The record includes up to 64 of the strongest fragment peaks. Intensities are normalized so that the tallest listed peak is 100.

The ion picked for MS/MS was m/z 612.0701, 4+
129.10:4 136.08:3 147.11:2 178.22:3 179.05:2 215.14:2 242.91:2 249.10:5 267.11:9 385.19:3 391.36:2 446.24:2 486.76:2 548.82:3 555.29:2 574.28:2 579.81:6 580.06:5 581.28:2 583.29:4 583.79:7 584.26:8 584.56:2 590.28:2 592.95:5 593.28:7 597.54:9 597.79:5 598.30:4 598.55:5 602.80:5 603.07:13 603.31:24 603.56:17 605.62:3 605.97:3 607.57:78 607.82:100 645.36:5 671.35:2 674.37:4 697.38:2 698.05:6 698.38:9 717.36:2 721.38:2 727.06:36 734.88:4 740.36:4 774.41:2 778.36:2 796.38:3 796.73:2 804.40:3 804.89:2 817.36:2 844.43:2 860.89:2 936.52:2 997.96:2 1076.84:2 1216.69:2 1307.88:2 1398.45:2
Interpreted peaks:
  548.82 y11 2+
  734.88 y14 2+
  645.36 y18 3+
  674.37 y19 3+
  698.05 y20 3+
  727.06 y21 3+
  579.81 y22 4+
  267.11 b2
  249.10 b2-H2O
  607.57 p-H2O 4+
  607.82 p-NH3 4+
  580.06 y22 4+ iso1
  698.38 y20 3+ iso1
Shortlist:
1. EHSASPRVLQEDLGRPVGSSAPR	probable, 90%
Modified residues: none; Chemical formula: C102H169N35O35; Matched intensity: 57%; Bond coverage: 7 of 22; Observed mass: 2444.251 Da; Residues whose order the peaks leave open: P6-L9, Q10-D12, L13-R23

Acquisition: Recorded for this sample: run type: standard. Fragmentation was done with HCD. These are synthetic peptides, not a digest.